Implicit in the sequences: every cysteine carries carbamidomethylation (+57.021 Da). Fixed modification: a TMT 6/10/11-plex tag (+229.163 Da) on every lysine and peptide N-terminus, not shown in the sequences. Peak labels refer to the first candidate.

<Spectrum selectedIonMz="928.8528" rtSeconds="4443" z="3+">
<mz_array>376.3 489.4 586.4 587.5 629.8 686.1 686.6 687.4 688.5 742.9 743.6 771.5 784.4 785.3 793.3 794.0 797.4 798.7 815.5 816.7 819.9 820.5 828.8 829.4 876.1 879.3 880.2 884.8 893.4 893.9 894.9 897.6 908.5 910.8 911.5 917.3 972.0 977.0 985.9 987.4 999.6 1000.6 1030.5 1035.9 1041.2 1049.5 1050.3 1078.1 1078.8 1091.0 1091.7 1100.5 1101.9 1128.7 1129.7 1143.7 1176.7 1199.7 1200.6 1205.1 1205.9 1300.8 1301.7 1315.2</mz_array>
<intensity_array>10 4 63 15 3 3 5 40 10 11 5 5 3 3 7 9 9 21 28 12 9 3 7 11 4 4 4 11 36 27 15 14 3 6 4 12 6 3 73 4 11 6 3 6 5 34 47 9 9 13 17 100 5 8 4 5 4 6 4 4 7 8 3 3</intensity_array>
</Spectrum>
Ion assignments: 376.3 = y1, 489.4 = y2, 586.4 = y3, 587.5 = y3 isotope, 686.6 = b10^2+, 687.4 = y4, 688.5 = y4 isotope, 742.9 = b11^2+, 797.4 = y5-H2O, 815.5 = y5, 816.7 = y5 isotope, 819.9 = b13-H2O^2+, 893.4 = b14^2+, 985.9 = b16^2+, 999.6 = y7, 1000.6 = y7 isotope, 1030.5 = b7, 1049.5 = b17^2+ or y17^2+, 1091.0 = b18-H2O^2+, 1100.5 = b18^2+, 1128.7 = y8, 1129.7 = y8 isotope, 1143.7 = b8, 1199.7 = y9, 1200.6 = y9 isotope, 1205.1 = b20^2+, 1300.8 = y10, 1301.7 = y10 isotope
First choice: ADRDITEINNLTAEAIQTPLK (near certain, 99%)
Molecular formula: C115[13C]8H208N30[15N]2O40 | Calculated monoisotopic mass: 2783.5435 Da | Error: -2.5 ppm | Protein: Borealin (Cdca8, Q8BHX3) | Position in protein: 89-109 | Precursor neutral mass: 2783.537 Da | Residues whose order the peaks leave open: A1-E7, A15-I16

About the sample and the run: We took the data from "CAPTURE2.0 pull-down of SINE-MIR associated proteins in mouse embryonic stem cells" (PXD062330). Sample organism: Mus musculus. Recorded for this sample: strain: embryonic stem cells; material: cells; extract: CAPTURE2.0 biotin pull-down (biotinylated dCas9 with MIR-targeting sgRNAs). The proteins were cleaved with trypsin. Peptides were fragmented with CID and the spectra were recorded on Orbitrap Eclipse. The fragment scans are low resolution (about ±0.5 m/z).